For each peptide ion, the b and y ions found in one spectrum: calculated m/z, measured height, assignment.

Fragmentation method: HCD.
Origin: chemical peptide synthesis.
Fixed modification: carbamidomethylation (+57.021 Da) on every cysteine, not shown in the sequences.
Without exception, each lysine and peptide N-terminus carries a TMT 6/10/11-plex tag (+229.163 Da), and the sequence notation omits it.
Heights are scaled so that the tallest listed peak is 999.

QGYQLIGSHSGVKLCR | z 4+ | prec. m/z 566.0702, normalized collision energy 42
175.12	280	y1
335.15	50	y2
358.23	250	b1
395.90	60	y8^3
403.25	20	y4^2
415.25	779	b2
443.91	30	y10^3
448.23	40	y3
452.78	30	y5^2
481.29	170	y6^2
524.81	450	y7^2
578.31	919	b3
593.34	230	y8^2
636.86	130	y9^2
665.37	729	y10^2
706.37	999	b4
721.91	230	y11^2
778.45	70	y12^2
805.49	50	y4
819.46	280	b5
961.58	70	y6
989.56	20	b7
1048.61	100	y7

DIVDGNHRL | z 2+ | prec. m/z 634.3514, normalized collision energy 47
132.10	50	y1
288.20	70	y2
345.20	999	b1
425.26	70	y3
458.28	350	b2
557.35	120	b3
596.33	370	y5
672.38	300	b4
729.40	150	b5
810.42	140	y7
843.44	110	b6
923.51	60	y8

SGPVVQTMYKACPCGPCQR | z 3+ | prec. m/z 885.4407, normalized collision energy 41
175.12	410	y1
303.18	110	y2
317.20	490	b1
374.22	430	b2
560.26	160	y4
570.34	999	b4
617.28	280	y5
669.41	679	b5
775.44	320	b10^2
777.31	150	y6
797.47	549	b6
810.96	150	b11^2
813.38	160	y11^2
874.37	819	y7
898.52	240	b7
1029.56	170	b8
1034.40	490	y8
1105.43	539	y9
1192.62	220	b9
1462.69	180	y10
1625.75	150	y11

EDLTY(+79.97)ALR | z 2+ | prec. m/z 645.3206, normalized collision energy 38
175.12	999	y1
288.20	90	y2
359.21	519	b1
474.24	689	b2
587.32	190	b3
602.27	50	y4
688.37	240	b4
703.32	90	y5
816.40	440	y6
931.43	340	y7
1002.44	270	b6
1115.52	170	b7

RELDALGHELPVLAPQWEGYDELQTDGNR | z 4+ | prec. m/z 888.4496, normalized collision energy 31
175.12	20	y1
346.18	130	y3
372.22	20	b4^2
417.56	20	b9^3
455.26	60	b10^3
461.21	60	y4
487.61	40	b11^3
520.63	100	b12^3
558.32	80	b13^3
561.32	30	b8^2
562.26	150	y5
582.00	70	b14^3
625.84	160	b9^2
657.04	30	b16^3
682.38	380	b10^2
690.32	160	y6
719.07	40	b17^3
730.91	100	b11^2
743.42	40	b4
762.08	30	b18^3
780.44	290	b12^2
781.09	20	b19^3
791.84	20	y13^2
803.40	90	y7
836.98	420	b13^2
872.50	999	b14^2
873.79	10	b21^3
904.40	160	y15^2
916.80	40	b22^3
932.44	90	y8
984.57	30	b7
985.06	370	b16^2
1047.47	150	y9
1078.10	70	b17^2
1142.62	50	b18^2
1171.13	60	b19^2
1210.53	70	y10
1252.66	20	b20^2
1267.55	250	y11
1310.17	20	b21^2
1363.75	50	b10
1374.70	30	b22^2
1396.60	90	y12
1582.68	50	y13
1807.79	20	y15

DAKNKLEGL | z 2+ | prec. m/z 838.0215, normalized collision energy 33
345.20	170	b1
416.23	30	b2
444.27	10	b4^2
622.90	220	b5^2
630.41	30	y7^2
665.93	999	y8^2
679.44	320	b6^2
743.96	759	b7^2
772.47	180	b8^2
773.49	70	b3
788.51	60	y5
887.54	50	b4
902.55	60	y6
1259.81	20	y7
1330.85	70	y8

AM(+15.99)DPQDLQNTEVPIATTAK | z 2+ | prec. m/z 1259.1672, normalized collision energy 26
301.21	20	b1
376.28	150	y1
447.31	80	y2
448.24	40	b2
548.36	100	y3
563.27	999	b3
649.41	120	y4
720.45	150	y5
788.38	40	b5
903.41	320	b6
930.58	739	y7
978.04	30	y16^2
1016.49	70	b7
1029.65	90	y8
1144.55	70	b8
1158.69	40	y9
1373.78	70	y11
1488.68	60	b11
1587.75	150	b12
1614.93	120	y13